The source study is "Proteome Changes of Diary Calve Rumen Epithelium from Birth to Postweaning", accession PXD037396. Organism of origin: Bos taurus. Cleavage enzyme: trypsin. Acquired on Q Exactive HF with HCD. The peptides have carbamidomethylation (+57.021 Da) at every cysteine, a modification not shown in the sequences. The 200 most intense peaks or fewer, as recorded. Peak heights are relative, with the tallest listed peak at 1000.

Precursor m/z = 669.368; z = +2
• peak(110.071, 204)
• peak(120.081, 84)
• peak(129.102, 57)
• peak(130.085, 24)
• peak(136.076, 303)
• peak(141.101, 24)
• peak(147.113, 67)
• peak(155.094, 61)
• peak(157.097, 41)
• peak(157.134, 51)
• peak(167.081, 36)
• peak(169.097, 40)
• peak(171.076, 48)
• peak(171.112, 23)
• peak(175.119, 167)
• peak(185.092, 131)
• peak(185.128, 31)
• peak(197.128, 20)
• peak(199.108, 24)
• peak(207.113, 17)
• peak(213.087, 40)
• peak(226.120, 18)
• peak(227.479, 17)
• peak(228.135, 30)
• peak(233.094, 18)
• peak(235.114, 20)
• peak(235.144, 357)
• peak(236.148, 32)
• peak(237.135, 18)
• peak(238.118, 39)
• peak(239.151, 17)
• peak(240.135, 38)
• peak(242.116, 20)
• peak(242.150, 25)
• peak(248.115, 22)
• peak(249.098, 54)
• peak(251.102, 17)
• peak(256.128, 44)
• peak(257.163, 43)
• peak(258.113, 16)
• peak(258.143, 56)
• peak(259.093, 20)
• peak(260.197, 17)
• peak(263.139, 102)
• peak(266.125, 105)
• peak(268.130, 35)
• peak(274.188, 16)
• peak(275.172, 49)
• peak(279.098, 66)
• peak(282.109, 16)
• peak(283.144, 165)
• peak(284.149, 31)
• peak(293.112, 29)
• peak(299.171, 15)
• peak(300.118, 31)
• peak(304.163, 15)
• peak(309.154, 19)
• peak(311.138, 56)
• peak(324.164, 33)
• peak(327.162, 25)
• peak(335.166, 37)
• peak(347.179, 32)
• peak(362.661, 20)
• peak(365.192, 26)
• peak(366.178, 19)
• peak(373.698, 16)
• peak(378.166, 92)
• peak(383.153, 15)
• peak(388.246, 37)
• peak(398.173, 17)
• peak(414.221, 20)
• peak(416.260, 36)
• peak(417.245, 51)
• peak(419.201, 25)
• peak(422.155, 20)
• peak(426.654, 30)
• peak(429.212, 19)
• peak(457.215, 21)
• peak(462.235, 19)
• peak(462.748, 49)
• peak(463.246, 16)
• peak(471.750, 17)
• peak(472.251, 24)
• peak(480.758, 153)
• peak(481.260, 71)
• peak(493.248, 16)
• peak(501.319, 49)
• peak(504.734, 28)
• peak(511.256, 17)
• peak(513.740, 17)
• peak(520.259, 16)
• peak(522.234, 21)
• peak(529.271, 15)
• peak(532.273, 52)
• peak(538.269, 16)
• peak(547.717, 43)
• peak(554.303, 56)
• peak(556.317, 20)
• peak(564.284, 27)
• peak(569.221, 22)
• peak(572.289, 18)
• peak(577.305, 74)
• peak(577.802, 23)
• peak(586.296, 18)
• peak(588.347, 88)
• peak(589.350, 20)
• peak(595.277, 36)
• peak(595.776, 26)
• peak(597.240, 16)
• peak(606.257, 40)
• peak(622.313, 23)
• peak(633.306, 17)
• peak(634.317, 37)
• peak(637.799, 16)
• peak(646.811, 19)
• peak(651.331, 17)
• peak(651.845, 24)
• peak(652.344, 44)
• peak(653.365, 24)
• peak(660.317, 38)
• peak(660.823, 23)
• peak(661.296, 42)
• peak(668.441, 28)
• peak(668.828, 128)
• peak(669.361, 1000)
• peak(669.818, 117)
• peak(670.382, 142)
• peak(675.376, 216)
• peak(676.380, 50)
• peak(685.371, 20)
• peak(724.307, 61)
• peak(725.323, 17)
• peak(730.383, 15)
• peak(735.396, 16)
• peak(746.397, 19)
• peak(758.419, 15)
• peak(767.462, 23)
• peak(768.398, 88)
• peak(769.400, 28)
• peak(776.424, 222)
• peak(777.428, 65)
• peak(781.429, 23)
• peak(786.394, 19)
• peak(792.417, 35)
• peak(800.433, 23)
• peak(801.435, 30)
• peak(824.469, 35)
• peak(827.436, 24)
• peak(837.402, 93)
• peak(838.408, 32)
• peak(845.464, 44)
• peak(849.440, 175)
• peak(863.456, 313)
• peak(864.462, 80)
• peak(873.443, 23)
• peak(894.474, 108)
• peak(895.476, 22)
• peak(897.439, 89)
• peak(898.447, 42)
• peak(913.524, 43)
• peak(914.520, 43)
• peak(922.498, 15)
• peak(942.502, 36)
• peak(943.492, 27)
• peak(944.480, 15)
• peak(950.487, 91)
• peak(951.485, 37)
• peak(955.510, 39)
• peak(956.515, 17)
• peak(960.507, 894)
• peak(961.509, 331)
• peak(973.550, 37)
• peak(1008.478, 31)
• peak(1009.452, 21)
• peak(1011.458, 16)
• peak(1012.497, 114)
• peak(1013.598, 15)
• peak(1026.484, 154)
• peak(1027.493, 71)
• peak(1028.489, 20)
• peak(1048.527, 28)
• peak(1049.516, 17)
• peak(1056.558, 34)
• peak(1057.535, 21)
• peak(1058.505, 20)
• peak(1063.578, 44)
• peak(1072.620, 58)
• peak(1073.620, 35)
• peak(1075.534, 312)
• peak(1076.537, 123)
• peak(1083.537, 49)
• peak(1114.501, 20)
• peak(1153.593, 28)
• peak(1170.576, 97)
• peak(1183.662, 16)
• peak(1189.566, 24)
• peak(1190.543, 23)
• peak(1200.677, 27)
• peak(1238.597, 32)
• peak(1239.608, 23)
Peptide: HQVQACLLLQK, probability 90%
Elemental formula: C58H100N18O16S
Calculated monoisotopic mass: 1336.7285 Da
Matched intensity: 11%
Backbone bonds with an ion: 10 of 10
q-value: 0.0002
Organism: Bos taurus
Measured neutral mass: 1336.721 Da
Residues the ladder does not order: none
Peaks accounted for: y(1) 147.113; y(2) 275.172; y(8) 973.550; y(9) 1072.620; y(10) 1200.677; b(2) 266.125; b(3) 365.192; b(4) 493.248; b(5) 564.284; b(6)²⁺ 362.661; b(7) 837.402; b(7)²⁺ 419.201; b(8) 950.487; b(9) 1063.578; y(1)-H2O 129.102; y(1)-NH3 130.085; y(2)-H2O 257.163; y(2)-NH3 258.143; y(10)-NH3 1183.662; b(2)-H2O 248.115; b(2)-NH3 249.098; b(3)-H2O 347.179; a(8) 922.498; immonium H 110.071; b(7) iso1 838.408; b(8) iso1 951.485; y(9) iso1 1073.620
Likely co-fragmented peptide: VYDPSTSSLNVR (2+), giving y(1) 175.119; b(2) 263.139; y(2) 274.188; b(3) 378.166; y(5) 588.347; y(6) 675.376; y(7) 776.424; y(8) 863.456; y(9) 960.507; y(10) 1075.534; y(11) 1238.597